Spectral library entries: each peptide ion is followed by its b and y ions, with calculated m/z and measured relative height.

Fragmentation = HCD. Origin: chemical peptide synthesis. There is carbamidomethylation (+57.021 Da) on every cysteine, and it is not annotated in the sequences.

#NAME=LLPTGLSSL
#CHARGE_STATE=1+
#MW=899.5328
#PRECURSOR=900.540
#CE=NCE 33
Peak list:
- 132.1019 (1) [y1]
- 219.1339 (6) [y2]
- 227.1754 (8) [b2]
- 306.1660 (10) [y3]
- 324.2282 (1) [b3]
- 419.2500 (2) [y4]
- 425.2758 (1) [b4]
- 476.2715 (5) [y5]
- 482.2973 (25) [b5]
- 577.3192 (4) [y6]
- 595.3813 (8) [b6]
- 674.3719 (100) [y7]
- 682.4134 (2) [b7]
- 769.4454 (2) [b8]
- 787.4560 (4) [y8]
END

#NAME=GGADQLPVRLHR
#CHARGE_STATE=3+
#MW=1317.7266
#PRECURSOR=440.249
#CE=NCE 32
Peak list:
- 115.0502 (10) [b2]
- 175.1190 (21) [y1]
- 186.0873 (8) [b3]
- 291.1852 (1) [y4++]
- 301.1143 (4) [b4]
- 312.1779 (1) [y2]
- 340.7194 (2) [y5++]
- 389.2458 (55) [y6++]
- 425.2619 (3) [y3]
- 429.1729 (1) [b5]
- 445.7878 (36) [y7++]
- 509.8171 (77) [y8++]
- 542.2569 (1) [b6]
- 567.3306 (100) [y9++]
- 572.8147 (3) [b11++]
- 602.8491 (40) [y10++]
- 631.3598 (4) [y11++]
- 777.4842 (3) [y6]
END

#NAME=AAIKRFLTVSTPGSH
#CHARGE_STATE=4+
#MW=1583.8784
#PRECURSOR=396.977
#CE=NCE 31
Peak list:
- 143.0815 (6) [b2]
- 156.0768 (54) [y1]
- 199.0951 (29) [y4++]
- 243.1088 (17) [y2]
- 249.6190 (1) [y5++]
- 256.1656 (1) [b3]
- 300.1302 (25) [y3]
- 301.1921 (1) [b8+++]
- 363.2256 (1) [b10+++]
- 397.1830 (100) [y4]
- 400.7607 (1) [b7++]
- 451.2845 (7) [b8++]
- 498.2307 (1) [y5]
- 500.8188 (4) [b9++]
- 540.3616 (1) [b5]
- 544.3348 (2) [b10++]
- 687.4301 (1) [b6]
- 757.4279 (1) [y14++]
- 800.5141 (1) [b7]
- 901.5618 (1) [b8]
END

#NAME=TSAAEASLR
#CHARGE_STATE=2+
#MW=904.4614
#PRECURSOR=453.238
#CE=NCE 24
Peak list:
- 175.1190 (4) [y1]
- 189.0870 (36) [b2]
- 260.1241 (12) [b3]
- 288.1610 (1) [y5++]
- 288.2030 (2) [y2]
- 323.6796 (3) [y6++]
- 331.1612 (9) [b4]
- 359.1981 (5) [y7++]
- 375.2350 (11) [y3]
- 402.7141 (4) [y8++]
- 446.2722 (33) [y4]
- 460.2038 (3) [b5]
- 531.2409 (1) [b6]
- 575.3148 (51) [y5]
- 646.3519 (68) [y6]
- 717.3890 (100) [y7]
- 804.4210 (16) [y8]
END

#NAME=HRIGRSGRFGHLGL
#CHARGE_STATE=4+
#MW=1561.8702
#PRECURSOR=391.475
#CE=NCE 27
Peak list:
- 132.1019 (34) [y1]
- 189.1234 (17) [y2]
- 375.5443 (6) [b10+++]
- 421.2306 (100) [b11+++]
- 458.9253 (25) [b12+++]
- 472.2591 (6) [y9++]
- 477.9325 (60) [b13+++]
- 496.2878 (11) [y5]
- 562.8129 (3) [b10++]
- 631.3423 (7) [b11++]
END

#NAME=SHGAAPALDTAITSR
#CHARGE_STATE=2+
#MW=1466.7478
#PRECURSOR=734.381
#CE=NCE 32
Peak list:
- 175.1190 (3) [y1]
- 225.0982 (70) [b2]
- 262.1510 (1) [y2]
- 282.1197 (26) [b3]
- 353.1568 (34) [b4]
- 363.1987 (3) [y3]
- 424.1939 (43) [b5]
- 461.2249 (1) [b10++]
- 476.2827 (1) [y4]
- 521.2466 (1) [b6]
- 522.7878 (2) [y10++]
- 547.3198 (2) [y5]
- 558.3064 (1) [y11++]
- 592.2838 (1) [b7]
- 648.3675 (21) [y6]
- 690.8651 (9) [y14++]
- 705.3679 (1) [b8]
- 763.3945 (6) [y7]
- 820.3948 (1) [b9]
- 876.4785 (5) [y8]
- 921.4424 (1) [b10]
- 947.5156 (5) [y9]
- 992.4796 (1) [b11]
- 1044.5684 (100) [y10]
- 1105.5636 (1) [b12]
- 1115.6055 (24) [y11]
- 1186.6426 (12) [y12]
- 1243.6641 (54) [y13]
END

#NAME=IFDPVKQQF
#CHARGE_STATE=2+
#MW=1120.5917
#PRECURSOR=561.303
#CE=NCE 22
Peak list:
- 166.0863 (60) [y1]
- 261.1598 (56) [b2]
- 294.1448 (8) [y2]
- 373.7134 (15) [y6++]
- 376.1867 (57) [b3]
- 422.2034 (4) [y3]
- 431.2269 (18) [y7++]
- 478.7636 (14) [b8++]
- 572.3079 (7) [b5]
- 746.4196 (99) [y6]
- 828.4614 (8) [b7]
- 861.4465 (100) [y7]
- 956.5200 (22) [b8]
- 1008.5149 (19) [y8]
END

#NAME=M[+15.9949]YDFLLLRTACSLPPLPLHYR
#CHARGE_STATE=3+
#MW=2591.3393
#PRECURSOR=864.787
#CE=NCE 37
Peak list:
- 175.1190 (16) [y1]
- 311.1060 (21) [b2]
- 338.1823 (6) [y2]
- 343.1927 (10) [y5++]
- 426.1329 (27) [b3]
- 496.7874 (38) [y8++]
- 573.2014 (9) [b4]
- 685.3780 (64) [y5]
- 798.4621 (8) [y6]
- 895.5148 (57) [y7]
- 897.4958 (15) [y15++]
- 954.0378 (9) [y16++]
- 992.5676 (100) [y8]
- 1084.1140 (10) [y18++]
- 1141.6276 (15) [y19++]
END

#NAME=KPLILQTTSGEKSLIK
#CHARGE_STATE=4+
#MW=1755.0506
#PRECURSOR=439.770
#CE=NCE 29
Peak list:
- 147.1128 (29) [y1]
- 187.1441 (2) [y3++]
- 226.1550 (9) [b2]
- 260.1969 (9) [y2]
- 339.2391 (24) [b3]
- 347.2365 (2) [b6++]
- 373.2809 (3) [y3]
- 387.7396 (4) [y7++]
- 431.2556 (28) [y8++]
- 452.3231 (100) [b4]
- 460.3130 (7) [y4]
- 473.2802 (2) [y13+++]
- 481.7795 (27) [y9++]
- 532.3033 (55) [y10++]
- 537.3223 (5) [b15+++]
- 565.4072 (35) [b5]
- 588.4079 (4) [y5]
- 596.3326 (13) [y11++]
- 652.8746 (2) [y12++]
- 693.4658 (4) [b6]
- 774.4720 (7) [y7]
- 861.5040 (14) [y8]
- 962.5517 (4) [y9]
- 1063.5994 (2) [y10]
END